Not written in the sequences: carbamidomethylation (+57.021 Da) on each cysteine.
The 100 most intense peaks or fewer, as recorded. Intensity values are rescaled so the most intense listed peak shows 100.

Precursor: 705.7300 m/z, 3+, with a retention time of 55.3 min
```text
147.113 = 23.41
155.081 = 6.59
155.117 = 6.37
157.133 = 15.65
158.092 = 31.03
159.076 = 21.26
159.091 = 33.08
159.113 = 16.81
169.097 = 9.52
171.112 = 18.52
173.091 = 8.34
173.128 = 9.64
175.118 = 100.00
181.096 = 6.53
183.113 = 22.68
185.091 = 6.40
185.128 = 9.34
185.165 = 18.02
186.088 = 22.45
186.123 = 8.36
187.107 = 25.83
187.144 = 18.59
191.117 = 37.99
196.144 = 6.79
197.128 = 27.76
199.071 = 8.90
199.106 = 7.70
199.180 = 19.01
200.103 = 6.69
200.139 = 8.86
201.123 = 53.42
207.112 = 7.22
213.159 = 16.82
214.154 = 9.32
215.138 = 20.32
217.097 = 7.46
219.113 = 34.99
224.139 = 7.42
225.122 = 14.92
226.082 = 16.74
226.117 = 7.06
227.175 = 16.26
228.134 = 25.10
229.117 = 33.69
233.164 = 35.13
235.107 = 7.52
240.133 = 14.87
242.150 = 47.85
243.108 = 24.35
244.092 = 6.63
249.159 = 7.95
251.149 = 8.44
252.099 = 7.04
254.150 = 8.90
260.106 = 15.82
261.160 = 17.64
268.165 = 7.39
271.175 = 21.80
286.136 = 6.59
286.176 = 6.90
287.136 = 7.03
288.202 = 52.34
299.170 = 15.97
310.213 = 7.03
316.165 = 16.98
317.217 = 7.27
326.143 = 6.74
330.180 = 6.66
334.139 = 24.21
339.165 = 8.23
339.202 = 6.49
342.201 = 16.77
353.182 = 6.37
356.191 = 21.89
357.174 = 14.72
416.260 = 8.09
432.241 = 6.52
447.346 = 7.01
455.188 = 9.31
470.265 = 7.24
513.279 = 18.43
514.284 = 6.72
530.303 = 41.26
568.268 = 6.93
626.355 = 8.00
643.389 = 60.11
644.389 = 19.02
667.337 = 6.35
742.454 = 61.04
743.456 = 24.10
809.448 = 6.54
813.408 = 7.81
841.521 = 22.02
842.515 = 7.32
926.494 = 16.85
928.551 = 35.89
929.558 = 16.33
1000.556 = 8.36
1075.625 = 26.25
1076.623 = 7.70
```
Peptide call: LDIQGTGQLLFSVVINQLR as its M+1 isotope
Confidence: 85%
Other candidates: none found
Share of listed intensity explained: 45%
Backbone bonds with an ion: 14 of 18
Protein: Polymeric immunoglobulin receptor (PIGR, P01833)
Location: 193-211
Protein's organism: Homo sapiens
Observed mass: 2114.168 Da (M+1 peak)
Order not fixed by the main ion series: L1-D2, G5-Q8
Assignments: 175.12 (y1) | 742.45 (y6) | 643.39 (y5) | 201.12 (a2) | 288.20 (y2) | 530.30 (y4) | 928.55 (y8) | 229.12 (b2) | 158.09 (y1-NH3) | 1075.63 (y9) | 743.46 (y6 iso1) | 841.52 (y7) | 356.19 (int. INQ) | 271.18 (y2-NH3) | 644.39 (y5 iso1) | 513.28 (y4-NH3) | 926.49 (b9) | 342.20 (b3) | 929.56 (y8 iso1) | 299.17 (int. IQG) | 357.17 (int. DIQ) | 416.26 (y3) | 626.36 (y5-NH3) | 813.41 (b8) | 1076.62 (y9 iso1) | 268.17 (int. SVV-H2O) | 470.27 (b4) | 287.14 (int. QGT) | 286.18 (int. SVV) | 514.28 (y4-NH3 iso1) | 667.34 (b7-H2O)

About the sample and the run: The sample derives from Homo sapiens. Cleavage enzyme: trypsin. Method used for fragmentation: HCD.